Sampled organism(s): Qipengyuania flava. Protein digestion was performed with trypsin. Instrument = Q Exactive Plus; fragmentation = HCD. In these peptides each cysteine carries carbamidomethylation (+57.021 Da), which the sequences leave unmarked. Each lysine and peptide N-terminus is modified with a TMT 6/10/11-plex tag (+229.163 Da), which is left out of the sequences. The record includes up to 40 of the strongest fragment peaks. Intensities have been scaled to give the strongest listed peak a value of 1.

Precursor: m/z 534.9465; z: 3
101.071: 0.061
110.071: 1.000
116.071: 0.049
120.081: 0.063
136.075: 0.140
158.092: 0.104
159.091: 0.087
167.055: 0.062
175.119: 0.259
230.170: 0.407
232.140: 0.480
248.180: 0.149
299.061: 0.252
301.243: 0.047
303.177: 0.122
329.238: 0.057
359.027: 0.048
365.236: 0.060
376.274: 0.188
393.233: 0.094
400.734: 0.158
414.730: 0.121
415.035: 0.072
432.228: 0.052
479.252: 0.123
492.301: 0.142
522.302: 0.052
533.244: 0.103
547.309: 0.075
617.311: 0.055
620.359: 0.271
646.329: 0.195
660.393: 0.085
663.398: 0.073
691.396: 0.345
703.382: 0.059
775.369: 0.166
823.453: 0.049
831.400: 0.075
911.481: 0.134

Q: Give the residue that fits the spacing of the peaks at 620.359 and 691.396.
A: The interval measures 71.037 and matches alanine (A), residue mass 71.037.

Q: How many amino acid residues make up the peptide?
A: The peptide is 11 residues long.

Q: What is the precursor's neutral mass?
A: Mass (neutral) 1601.818 Da, computed as (m/z − 1.00728) × 3.

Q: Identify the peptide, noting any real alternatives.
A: YVQAHELWDGR
Estimated confidence: almost certain, 99%
Not ruled out: -

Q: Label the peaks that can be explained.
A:
- 175.12: y1
- 232.14: y2
- 533.24: y4
- 646.33: y5
- 775.37: y6
- 393.23: b1
- 492.30: b2
- 620.36: b3
- 691.40: b4
- 414.73: b5²⁺
- 479.25: b6²⁺
- 158.09: y1-NH3
- 365.24: a1
- 663.40: a4
- 101.07: immonium Q
- 110.07: immonium H
- 136.08: immonium Y
- 159.09: immonium W
- 230.17: cleaved tag

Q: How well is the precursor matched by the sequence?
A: The calculated m/z comes out at 534.9457, for an error of +1.5 ppm.